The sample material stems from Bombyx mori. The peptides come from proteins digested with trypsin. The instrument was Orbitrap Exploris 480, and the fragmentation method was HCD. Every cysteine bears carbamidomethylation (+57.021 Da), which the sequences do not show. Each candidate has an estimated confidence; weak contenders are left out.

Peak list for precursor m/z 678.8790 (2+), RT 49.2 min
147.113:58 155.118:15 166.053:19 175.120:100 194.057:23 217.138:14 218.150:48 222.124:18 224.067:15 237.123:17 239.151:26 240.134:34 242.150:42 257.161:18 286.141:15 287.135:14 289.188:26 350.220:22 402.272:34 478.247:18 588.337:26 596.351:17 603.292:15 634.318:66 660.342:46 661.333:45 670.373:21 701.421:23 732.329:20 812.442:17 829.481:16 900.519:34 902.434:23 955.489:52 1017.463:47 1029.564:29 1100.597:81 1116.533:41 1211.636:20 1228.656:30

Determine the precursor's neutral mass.
Take the m/z, subtract 1.00728, multiply what remains by 2, and you get 1355.743 Da.

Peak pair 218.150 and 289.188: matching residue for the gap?
A residue mass of 71.037, that of alanine (A), matches the observed gap of 71.038.

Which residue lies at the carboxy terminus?
That is lysine (K).

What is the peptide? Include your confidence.
  KQAEAQLADLAAK: confident, 99%

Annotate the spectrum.
  147.113 y1
  218.150 y2
  239.151 b2-H2O
  240.134 b2-NH3
  242.150 internal QL
  257.161 b2
  289.188 y3
  402.272 y4
  478.247 b9(2+)
  588.337 y6
  701.421 y7
  829.481 y8
  900.519 y9
  955.489 b9
  1029.564 y10
  1100.597 y11
  1211.636 y12-NH3
  1228.656 y12

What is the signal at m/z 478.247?
The m/z 478.247 peak is b9(2+), meaning the first 9 residues (KQAEAQLAD), charge 2+.

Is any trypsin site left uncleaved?
Cleavage was missed after K1, for a total of 1.